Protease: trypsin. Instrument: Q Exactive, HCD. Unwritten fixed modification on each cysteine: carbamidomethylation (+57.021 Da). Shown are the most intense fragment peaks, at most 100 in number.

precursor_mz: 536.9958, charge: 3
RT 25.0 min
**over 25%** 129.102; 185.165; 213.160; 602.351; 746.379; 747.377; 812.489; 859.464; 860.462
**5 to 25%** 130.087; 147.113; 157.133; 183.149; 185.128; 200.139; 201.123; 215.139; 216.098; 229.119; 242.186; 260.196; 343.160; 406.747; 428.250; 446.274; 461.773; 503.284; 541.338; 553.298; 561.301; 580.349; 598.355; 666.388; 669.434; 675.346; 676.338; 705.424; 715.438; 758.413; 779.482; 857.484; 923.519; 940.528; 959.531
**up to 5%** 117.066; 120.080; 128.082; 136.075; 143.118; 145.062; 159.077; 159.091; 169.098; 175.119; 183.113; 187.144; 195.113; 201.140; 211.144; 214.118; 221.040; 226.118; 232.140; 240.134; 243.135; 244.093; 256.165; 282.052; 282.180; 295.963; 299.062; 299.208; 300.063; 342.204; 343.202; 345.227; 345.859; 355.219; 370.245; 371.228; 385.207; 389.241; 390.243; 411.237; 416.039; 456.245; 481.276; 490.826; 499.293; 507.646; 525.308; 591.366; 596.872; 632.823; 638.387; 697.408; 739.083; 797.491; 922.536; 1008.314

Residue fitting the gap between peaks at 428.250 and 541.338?
The separation is 113.088, consistent with leucine or isoleucine (L/I) at residue mass 113.084.

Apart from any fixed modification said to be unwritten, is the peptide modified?
No, none.

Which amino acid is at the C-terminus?
Lysine [K].

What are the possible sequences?
AKVELKQPIVNEIK
Confidence: high
Lower-ranked matches: nothing close

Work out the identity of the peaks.
129.102 = y1-H2O; 130.087 = y1-NH3; 147.113 = y1; 183.113 = b2-NH3; 200.139 = b2; 242.186 = y2-H2O; 260.196 = y2; 282.180 = b3-NH3; 299.208 = b3; 342.204 = internal-VEL; 343.160 = internal-VNE; 370.245 = internal-LKQ; 371.228 = y3-H2O; 389.241 = y3; 390.243 = b7-H2O(2+); 406.747 = y7(2+); 428.250 = b4; 456.245 = internal-IVNE; 461.773 = y8-H2O(2+); 503.284 = y4; 541.338 = b5; 553.298 = internal-PIVNE; 591.366 = y10(2+); 602.351 = y5; 666.388 = b12-H2O(2+); 669.434 = b6; 705.424 = y12(2+); 715.438 = y6; 779.482 = b7-H2O; 797.491 = b7; 812.489 = y7; 922.536 = y8-H2O; 923.519 = y8-NH3

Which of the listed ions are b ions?
b2, b3, b4, b5, b6 and b7.

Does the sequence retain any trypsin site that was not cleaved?
2, on the C-terminal side of K2 and K6.

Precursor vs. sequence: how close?
Calculated m/z 536.9943 implies an error of +2.8 ppm.

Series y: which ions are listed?
y1, y2, y3, y4, y5, y6, y7, y10 and y12.